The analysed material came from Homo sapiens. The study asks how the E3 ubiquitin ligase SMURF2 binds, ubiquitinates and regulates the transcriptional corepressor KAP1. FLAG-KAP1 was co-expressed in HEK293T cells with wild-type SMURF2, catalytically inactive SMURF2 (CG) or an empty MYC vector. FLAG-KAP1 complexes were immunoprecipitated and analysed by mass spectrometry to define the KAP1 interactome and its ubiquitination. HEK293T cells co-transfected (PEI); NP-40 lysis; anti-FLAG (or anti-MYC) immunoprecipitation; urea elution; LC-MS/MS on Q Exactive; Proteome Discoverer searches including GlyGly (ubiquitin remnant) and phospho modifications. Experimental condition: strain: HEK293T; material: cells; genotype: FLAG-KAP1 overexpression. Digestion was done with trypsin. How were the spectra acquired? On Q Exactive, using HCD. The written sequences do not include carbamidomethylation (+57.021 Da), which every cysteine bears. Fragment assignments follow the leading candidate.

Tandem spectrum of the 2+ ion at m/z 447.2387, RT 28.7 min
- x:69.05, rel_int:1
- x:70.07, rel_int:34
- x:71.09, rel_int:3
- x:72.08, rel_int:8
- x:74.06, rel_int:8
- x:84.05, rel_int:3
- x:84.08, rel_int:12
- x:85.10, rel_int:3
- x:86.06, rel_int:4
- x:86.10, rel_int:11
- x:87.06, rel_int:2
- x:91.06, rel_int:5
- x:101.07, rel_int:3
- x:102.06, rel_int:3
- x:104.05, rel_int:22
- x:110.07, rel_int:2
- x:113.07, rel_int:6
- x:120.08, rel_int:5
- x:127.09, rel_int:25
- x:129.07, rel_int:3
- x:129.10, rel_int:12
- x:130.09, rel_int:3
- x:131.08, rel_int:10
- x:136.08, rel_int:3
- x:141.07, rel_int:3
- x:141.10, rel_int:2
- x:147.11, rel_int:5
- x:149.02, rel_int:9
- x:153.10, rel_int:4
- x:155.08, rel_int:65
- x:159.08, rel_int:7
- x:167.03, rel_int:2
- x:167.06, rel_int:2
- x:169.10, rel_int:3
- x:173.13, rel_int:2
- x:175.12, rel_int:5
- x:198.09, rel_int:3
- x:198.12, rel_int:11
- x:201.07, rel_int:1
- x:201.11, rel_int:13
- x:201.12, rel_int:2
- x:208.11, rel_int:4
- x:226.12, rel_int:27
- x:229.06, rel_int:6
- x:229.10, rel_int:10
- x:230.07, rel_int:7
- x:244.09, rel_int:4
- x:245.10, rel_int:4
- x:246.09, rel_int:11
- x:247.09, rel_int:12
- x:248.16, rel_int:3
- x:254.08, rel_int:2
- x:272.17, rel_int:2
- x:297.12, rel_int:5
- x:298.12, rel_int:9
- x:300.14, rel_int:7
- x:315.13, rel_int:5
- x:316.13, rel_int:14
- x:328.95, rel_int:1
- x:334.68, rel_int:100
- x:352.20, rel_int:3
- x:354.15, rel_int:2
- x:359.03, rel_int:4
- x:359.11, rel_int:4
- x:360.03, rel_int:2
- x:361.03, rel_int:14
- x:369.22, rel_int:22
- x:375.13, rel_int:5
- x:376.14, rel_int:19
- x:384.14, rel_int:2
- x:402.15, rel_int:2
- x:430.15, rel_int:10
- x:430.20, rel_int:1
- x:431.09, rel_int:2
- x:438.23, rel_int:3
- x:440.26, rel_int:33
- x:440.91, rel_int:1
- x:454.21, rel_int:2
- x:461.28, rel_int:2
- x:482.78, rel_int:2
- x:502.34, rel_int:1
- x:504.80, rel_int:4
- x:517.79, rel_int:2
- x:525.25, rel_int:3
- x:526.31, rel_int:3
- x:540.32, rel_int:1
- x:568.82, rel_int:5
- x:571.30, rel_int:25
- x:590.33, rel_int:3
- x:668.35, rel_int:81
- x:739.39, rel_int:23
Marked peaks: 175.12: y1, 272.17: y2, 369.22: y3, 440.26: y4, 571.30: y5, 668.35: y6, 334.68: y6 2+, 739.39: y7, 155.08: b2, 226.12: b3, 454.21: b5, 525.25: b6, 352.20: y3-NH3, 208.11: b3-H2O, 127.09: a2, 198.12: a3, 438.23: prec-H2O 2+, 141.10: internal PA-CO, 169.10: internal PA, 201.11: internal PM-CO, 229.10: internal PM, 300.14: internal APM, 70.07: imm. P, 104.05: imm. M
Candidates: {"GPAPMAPPR": "99%"}
Modified residues: none; Chemical formula: C39H64N12O10S; Calculated mass: 892.4589 Da; Explained intensity: 62%; Backbone bonds with an ion: 7 of 8; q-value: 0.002; Protein: Transcription intermediary factor 1-beta (TRIM28, Q13263); Order taken from the database: G1-P2